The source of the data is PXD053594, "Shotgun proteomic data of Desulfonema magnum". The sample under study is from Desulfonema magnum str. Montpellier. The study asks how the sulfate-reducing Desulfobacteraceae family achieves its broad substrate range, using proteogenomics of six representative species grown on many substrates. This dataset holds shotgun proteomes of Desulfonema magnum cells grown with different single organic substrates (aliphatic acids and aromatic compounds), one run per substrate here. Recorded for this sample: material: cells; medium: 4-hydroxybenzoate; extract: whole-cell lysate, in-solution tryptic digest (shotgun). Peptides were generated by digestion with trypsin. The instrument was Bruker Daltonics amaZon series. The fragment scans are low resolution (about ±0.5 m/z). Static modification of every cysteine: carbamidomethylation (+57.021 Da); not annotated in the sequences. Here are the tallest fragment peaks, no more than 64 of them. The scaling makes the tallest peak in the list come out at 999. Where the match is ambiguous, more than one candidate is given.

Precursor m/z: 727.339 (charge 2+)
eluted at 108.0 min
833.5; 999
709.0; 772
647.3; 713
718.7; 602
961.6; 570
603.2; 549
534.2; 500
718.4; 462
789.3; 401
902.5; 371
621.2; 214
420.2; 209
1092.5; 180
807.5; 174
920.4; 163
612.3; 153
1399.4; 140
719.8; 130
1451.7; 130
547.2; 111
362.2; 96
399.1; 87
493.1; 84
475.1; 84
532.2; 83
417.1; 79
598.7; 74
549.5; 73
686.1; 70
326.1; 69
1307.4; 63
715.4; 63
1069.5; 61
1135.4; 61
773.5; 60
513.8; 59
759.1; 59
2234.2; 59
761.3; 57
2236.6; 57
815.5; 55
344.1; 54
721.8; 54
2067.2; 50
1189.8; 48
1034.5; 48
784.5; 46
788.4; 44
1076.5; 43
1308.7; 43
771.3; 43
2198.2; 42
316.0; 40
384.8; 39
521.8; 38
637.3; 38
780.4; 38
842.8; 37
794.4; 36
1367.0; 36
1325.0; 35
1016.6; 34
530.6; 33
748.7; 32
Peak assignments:
y4 420.2
y5 +N 534.2
y6 +L 647.3
y7 +W 833.5
y9 +GA 961.6
y10 +M 1092.5
y10 2+ 547.2
y11 2+ +M 612.3
b3 +ETM 362.2
b4 +M 493.1
b6 +GA 621.2
b7 +W 807.5
b8 +L 920.4
b9 +N 1034.5
b10 +T 1135.4
y7-H2O 815.5
b3-H2O 344.1
b4-H2O 475.1
b5-H2O 532.2
b6-H2O 603.2
b7-H2O 789.3
p-H2O 2+ 718.7
Top candidate: ETMMGAWLNTGDK, probability 99%
Modified residues: none
Theoretical neutral mass: 1452.6377 Da
Matched intensity: 61%
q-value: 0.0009
Species: Desulfonema magnum
Observed mass: 1452.663 Da